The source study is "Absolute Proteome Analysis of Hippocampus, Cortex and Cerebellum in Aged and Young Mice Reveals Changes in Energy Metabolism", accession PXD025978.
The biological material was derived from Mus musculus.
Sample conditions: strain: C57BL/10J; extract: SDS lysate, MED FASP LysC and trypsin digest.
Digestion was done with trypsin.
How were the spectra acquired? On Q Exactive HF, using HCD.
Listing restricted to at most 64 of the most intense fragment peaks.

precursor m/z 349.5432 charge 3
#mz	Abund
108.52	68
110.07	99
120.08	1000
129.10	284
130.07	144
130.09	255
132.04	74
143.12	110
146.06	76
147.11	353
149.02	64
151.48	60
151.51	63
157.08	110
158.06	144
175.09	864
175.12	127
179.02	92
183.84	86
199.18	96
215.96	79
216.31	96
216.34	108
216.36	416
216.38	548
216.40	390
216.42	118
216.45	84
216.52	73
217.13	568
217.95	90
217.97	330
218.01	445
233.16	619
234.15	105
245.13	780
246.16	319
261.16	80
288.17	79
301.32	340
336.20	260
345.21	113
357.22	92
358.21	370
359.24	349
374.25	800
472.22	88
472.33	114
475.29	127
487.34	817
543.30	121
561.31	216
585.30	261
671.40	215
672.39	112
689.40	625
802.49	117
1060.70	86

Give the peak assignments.
y1 +R = 175.12, y4 +WLS = 561.31, y5 +K = 689.40, y5++ = 345.21, y6 +L = 802.49, b2 +ML = 245.13, b3 +L = 358.21, b5 +KW = 672.39, y3-H2O = 357.22, y4-H2O = 543.30, y5-H2O = 671.40, y5-H2O++ = 336.20, a2 = 217.13

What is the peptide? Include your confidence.
MLLKWLSR
Confidence in the match: fairly confident

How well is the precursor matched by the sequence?
Compared with the calculated m/z (349.5442), the error amounts to -2.8 ppm.

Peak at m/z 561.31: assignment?
m/z 561.31: y4, the last 4 residues (WLSR), charge 1+.